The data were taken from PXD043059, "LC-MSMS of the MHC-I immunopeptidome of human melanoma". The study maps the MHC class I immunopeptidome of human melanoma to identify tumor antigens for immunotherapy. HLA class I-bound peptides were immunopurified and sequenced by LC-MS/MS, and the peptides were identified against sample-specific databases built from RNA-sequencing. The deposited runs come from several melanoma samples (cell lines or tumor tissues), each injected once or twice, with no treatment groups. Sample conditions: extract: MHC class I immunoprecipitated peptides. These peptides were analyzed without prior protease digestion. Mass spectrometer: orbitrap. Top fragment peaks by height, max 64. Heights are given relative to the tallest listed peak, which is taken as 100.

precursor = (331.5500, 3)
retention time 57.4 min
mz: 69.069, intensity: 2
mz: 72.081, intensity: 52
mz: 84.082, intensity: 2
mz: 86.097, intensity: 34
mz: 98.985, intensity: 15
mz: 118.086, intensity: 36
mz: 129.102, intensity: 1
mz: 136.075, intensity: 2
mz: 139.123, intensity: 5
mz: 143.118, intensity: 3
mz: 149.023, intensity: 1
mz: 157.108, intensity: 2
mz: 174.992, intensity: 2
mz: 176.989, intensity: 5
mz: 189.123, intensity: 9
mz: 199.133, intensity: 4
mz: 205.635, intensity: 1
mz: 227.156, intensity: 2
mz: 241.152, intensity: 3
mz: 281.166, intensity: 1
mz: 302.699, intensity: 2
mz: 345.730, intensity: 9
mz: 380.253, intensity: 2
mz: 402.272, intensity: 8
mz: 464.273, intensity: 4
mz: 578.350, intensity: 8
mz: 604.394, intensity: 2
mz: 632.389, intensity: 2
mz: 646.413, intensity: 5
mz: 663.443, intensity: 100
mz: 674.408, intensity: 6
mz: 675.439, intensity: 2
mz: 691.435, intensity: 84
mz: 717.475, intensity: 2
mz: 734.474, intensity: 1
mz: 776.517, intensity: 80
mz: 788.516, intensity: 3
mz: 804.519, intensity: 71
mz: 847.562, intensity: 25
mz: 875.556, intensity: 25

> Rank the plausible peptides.
RPRAPIIAV
Reliability: high, 99%

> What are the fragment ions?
{"72.08": "V immonium", "86.10": "L/I immonium", "118.09": "y1", "189.12": "y2", "205.64": "b3^2", "241.15": "b4^2", "281.17": "b5-NH3^2", "464.27": "b4-NH3", "578.35": "b5", "663.44": "a6", "674.41": "b6-NH3", "691.44": "b6", "804.52": "b7", "847.56": "a8", "875.56": "b8"}